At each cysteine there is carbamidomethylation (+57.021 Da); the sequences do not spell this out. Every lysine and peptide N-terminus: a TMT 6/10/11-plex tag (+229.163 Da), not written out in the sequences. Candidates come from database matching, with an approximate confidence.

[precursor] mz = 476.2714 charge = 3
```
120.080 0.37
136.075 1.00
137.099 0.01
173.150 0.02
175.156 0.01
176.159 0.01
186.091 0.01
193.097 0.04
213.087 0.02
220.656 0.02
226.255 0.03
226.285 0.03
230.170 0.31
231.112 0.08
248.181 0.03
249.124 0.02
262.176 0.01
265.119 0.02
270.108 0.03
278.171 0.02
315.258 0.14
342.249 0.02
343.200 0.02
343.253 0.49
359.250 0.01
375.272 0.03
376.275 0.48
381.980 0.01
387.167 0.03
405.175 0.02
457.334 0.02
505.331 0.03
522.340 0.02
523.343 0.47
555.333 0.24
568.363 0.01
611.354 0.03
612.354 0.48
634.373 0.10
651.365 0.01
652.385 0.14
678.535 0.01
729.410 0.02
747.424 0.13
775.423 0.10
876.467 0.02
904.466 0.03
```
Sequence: LPDGYEFK (high, 99%)
PTMs: only the fixed ones
Formula: C62[13C]8H105N11[15N]2O18
Monoisotopic mass: 1425.7910 Da
Precursor error: +1.0 ppm
Explained intensity: 88%
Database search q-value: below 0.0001
Taxon: Homo sapiens
Residues whose order the peaks leave open: P2-D3
Identified fragments: {"immonium Y": 136.075, "b1": 343.253, "y1": 376.275, "b4": 612.354, "y2": 523.343, "immonium F": 120.080, "intact tag": 230.170, "b3": 555.333, "y3": 652.385, "a1": 315.258, "a5": 747.424, "b5": 775.423, "y3-H2O": 634.373, "PDG internal": 270.108, "y2-H2O": 505.331, "b6": 904.466, "PD internal": 213.087, "a6": 876.467, "y2 2+": 262.176, "y1-NH3": 359.250}

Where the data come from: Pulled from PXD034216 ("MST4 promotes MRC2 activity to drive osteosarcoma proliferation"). Biological source: Homo sapiens. The sample: strain: SaOS-2; material: osteosarcoma cells; tmt mix: MST4 overexpression and empty vector control, three replicates each. Proteins were proteolysed with trypsin. MS instrument: Orbitrap Fusion | fragmentation: HCD.